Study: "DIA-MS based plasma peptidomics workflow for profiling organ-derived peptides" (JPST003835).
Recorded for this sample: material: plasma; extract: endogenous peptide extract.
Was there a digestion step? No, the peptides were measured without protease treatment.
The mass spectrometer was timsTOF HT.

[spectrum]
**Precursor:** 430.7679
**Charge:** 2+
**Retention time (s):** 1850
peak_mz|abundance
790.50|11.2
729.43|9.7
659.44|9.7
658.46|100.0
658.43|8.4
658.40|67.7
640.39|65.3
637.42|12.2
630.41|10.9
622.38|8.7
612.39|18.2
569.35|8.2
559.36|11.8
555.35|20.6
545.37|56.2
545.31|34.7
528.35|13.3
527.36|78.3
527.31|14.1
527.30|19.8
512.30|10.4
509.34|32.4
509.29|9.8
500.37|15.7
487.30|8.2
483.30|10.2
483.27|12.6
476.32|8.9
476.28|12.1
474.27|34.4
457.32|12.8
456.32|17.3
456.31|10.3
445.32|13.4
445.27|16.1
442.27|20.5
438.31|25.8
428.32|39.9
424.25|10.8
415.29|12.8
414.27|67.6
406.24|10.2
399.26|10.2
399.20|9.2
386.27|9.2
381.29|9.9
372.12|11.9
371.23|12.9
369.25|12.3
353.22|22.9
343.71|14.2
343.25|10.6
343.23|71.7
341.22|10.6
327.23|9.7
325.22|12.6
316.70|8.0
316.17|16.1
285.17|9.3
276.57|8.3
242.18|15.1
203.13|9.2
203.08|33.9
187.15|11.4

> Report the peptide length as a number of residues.
A total of 8 residues.

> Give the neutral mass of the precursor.
859.521 Da, i.e. (m/z − 1.00728) × 2.

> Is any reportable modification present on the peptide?
None.

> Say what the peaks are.
y5 (545.37) | y6 (658.46) | b2 (203.08) | b3 (316.17) | b5 (545.31) | b6 (658.40) | b7 (729.43) | y4-H2O (399.26) | y5-H2O (527.36) | b5-H2O (527.30) | b6-H2O (640.39) | a6 (630.41) | int. LKT-H2O (325.22) | int. LKT (343.23) | int. KTLA (414.27) | int. LKTL (456.32) | int. MLKT (474.27)

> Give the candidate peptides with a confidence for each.
AMLKTLAL (almost certain, 99%)